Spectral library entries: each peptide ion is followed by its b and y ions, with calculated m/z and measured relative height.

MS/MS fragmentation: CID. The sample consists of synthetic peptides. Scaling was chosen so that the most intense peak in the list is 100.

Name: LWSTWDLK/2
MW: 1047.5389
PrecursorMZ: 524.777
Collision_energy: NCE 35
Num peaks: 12
260.20 8 y2
300.17 41 b2
375.22 2 y3
387.20 3 b3
468.23 2 y7 2+
488.25 2 b4
561.30 2 y4
662.35 5 y5
749.38 100 y6
789.36 8 b6
902.44 2 b7
935.46 4 y7

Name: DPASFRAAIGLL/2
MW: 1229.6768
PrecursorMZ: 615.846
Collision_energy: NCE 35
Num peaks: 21
245.19 2 y2
284.12 4 b3
302.21 7 y3
371.16 2 b4
415.29 9 y4
465.25 3 b9 2+
486.33 1 y5
493.76 13 b10 2+
509.81 1 y10 2+
550.30 100 b11 2+
557.37 2 y6
558.33 3 y11 2+
674.33 4 b6
713.47 3 y7
745.36 3 b7
816.40 20 b8
860.54 5 y8
929.48 41 b9
947.57 5 y9
986.51 16 b10
1099.59 4 b11

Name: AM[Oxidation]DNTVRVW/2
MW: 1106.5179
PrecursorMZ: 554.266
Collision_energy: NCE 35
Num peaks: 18
205.10 48 y1
219.08 5 b2
304.17 14 y2
334.11 4 b3
387.72 2 y6 2+
402.69 9 b7 2+
445.23 3 y7 2+
448.15 5 b4
452.22 23 b8 2+
460.27 61 y3
518.75 3 y8 2+
559.34 4 y4
648.27 7 b6
660.38 11 y5
774.43 7 y6
804.37 25 b7
889.45 21 y7
903.44 100 b8

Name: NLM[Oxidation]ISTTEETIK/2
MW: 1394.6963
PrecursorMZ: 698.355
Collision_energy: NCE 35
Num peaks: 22
228.13 7 b2
260.20 2 y2
361.24 5 y3
375.17 37 b3
488.25 25 b4
490.29 9 y4
511.27 1 y9 2+
575.29 12 b5
584.79 46 y10 2+
619.33 10 y5
641.33 20 y11 2+
676.33 5 b6
720.38 16 y6
777.38 3 b7
821.43 25 y7
906.42 3 b8
908.46 100 y8
1021.54 62 y9
1035.47 3 b9
1136.51 3 b10
1168.58 42 y10
1249.60 5 b11

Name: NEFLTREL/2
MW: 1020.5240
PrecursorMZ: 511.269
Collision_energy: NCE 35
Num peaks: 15
244.09 42 b2
261.14 9 y2
381.20 4 b6 2+
389.73 3 y6 2+
391.16 58 b3
417.25 15 y3
445.72 36 b7 2+
454.25 3 y7 2+
504.25 14 b4
518.29 49 y4
605.29 6 b5
631.38 58 y5
761.39 33 b6
778.45 100 y6
890.44 16 b7

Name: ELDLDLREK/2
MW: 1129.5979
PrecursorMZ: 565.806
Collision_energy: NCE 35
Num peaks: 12
358.16 17 b3
387.23 58 y6 2+
432.26 17 y3
444.74 58 y7 2+
501.28 42 y8 2+
545.34 100 y4
586.27 17 b5
660.37 67 y5
773.45 50 y6
855.46 8 b7
888.48 58 y7
984.50 25 b8

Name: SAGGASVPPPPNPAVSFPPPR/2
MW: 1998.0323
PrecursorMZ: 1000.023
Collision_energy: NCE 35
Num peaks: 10
466.28 2 y4
530.26 3 b7
638.35 8 y12 2+
686.87 2 y13 2+
735.40 100 y14 2+
784.93 2 y15 2+
967.54 1 y9
1275.68 1 y12
1372.74 2 y13
1469.79 39 y14

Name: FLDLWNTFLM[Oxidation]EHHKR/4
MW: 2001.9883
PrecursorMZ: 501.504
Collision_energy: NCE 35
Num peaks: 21
261.16 37 b2
289.17 2 y4 2+
371.86 9 y8 3+
376.19 9 b3
405.54 7 y9 3+
427.21 7 y6 2+
443.56 11 y10 3+
483.75 52 y7 2+
489.27 9 b4
543.28 5 y12 3+
557.28 36 y8 2+
577.33 2 y4
581.62 100 y13 3+
607.81 43 y9 2+
619.31 9 y14 3+
664.83 12 y10 2+
675.35 7 b5
757.87 9 y11 2+
789.39 11 b6
871.93 4 y13 2+
890.44 4 b7